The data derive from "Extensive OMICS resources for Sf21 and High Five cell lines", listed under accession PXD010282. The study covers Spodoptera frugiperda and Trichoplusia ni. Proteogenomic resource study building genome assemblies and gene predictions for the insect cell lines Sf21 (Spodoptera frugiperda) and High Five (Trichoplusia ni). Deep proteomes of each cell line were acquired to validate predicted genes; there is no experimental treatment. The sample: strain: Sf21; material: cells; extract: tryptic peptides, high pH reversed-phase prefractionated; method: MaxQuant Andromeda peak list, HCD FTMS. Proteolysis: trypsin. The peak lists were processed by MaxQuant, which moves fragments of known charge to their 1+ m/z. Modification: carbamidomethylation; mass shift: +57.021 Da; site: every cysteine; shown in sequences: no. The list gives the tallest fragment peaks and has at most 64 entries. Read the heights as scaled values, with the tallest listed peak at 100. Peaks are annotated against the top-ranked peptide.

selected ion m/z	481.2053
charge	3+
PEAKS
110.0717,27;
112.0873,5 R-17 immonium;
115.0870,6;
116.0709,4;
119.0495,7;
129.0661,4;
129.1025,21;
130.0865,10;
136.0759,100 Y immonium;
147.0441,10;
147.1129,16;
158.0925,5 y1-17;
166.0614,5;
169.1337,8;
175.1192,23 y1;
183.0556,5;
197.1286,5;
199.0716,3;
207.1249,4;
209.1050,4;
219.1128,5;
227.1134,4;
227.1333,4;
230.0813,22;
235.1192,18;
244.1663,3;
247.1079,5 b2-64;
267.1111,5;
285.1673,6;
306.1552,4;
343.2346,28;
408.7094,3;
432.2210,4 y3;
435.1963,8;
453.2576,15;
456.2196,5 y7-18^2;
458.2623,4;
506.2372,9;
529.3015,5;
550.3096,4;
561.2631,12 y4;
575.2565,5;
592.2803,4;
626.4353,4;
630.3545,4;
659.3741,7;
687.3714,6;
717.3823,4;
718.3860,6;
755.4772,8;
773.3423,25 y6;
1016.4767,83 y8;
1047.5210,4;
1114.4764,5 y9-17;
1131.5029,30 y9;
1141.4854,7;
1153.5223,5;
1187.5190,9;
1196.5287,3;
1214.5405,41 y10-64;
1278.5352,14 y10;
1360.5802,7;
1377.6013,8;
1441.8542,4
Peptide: YM[Oxidation]DSRPDEQER
Estimated confidence: 0.99
Precursor mass error: +0.1 ppm
Explained intensity: 48%
Residues the ladder does not order: S4-R5, P6-D7, Q9-E10